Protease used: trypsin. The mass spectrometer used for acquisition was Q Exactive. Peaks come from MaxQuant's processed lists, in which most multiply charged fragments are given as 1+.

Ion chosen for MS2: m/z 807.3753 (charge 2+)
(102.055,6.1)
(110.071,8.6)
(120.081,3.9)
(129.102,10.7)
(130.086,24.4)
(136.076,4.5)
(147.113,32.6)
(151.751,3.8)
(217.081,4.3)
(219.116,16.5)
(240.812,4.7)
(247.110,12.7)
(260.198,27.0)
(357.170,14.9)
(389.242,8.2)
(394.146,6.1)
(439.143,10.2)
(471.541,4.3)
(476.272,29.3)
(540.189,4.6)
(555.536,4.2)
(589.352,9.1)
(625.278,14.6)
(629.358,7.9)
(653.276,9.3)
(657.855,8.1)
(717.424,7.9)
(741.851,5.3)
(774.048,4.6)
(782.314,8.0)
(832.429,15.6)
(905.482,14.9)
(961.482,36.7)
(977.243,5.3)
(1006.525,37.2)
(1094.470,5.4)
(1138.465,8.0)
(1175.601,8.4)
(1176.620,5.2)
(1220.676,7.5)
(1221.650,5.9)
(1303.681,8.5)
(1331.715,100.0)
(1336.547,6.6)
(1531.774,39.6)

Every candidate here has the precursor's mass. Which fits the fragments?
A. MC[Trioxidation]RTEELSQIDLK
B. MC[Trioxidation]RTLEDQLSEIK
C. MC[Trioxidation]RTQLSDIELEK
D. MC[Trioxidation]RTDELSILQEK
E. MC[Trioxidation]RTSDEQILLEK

B fits best. The matched b and y ions number 7 for A, 16 for B, 7 for C, 7 for D and 7 for E.

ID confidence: 0.85
Matched peaks: 1331.715 (y11); 961.482 (y8); 147.113 (y1); 476.272 (y4); 260.198 (y2); 130.086 (y1-NH3); 832.429 (y7); 625.278 (a5); 129.102 (y1-H2O); 439.143 (b3); 653.276 (b5); 589.352 (y5); 1175.601 (y10); 389.242 (y3); 657.855 (y11-NH3++); 1138.465 (b9); 782.314 (b6); 717.424 (y6); 1336.547 (b11-H2O); 102.055 (immonium E); 741.851 (y12++); 540.189 (b4); 217.081 (int SE)